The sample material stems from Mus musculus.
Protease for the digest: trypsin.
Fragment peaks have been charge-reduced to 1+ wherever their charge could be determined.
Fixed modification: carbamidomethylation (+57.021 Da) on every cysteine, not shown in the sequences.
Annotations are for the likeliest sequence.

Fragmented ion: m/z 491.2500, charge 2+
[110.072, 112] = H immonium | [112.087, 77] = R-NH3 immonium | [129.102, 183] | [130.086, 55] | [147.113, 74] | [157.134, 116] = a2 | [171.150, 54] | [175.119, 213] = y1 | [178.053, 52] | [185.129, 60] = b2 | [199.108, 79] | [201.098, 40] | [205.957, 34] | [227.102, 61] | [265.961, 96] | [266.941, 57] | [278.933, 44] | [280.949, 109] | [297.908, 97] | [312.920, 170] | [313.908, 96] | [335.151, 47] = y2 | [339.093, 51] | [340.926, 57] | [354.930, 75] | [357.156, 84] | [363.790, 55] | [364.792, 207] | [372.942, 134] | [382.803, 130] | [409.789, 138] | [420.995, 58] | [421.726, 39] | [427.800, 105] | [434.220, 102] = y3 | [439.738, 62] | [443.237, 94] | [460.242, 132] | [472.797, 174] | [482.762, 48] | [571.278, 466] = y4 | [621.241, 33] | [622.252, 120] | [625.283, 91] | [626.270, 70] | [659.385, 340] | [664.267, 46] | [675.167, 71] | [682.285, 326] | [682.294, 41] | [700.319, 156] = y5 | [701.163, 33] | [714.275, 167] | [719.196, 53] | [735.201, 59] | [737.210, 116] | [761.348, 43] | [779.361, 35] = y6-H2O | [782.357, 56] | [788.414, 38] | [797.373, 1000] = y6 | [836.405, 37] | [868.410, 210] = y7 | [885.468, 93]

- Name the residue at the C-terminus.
  R, that is, arginine.

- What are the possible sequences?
  IAPEHVCR
Confidence: 0.99
Not ruled out: -

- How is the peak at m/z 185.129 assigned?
  The ion b2 accounts for m/z 185.129: the first 2 residues (IA), charge 1+.

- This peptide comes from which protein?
  Histone H2A-Bbd type 1 (H2ab1, Q9CQ70), residues 76 to 83.

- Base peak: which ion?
  m/z 797.373: y6, the last 6 residues (PEHVCR), charge 1+.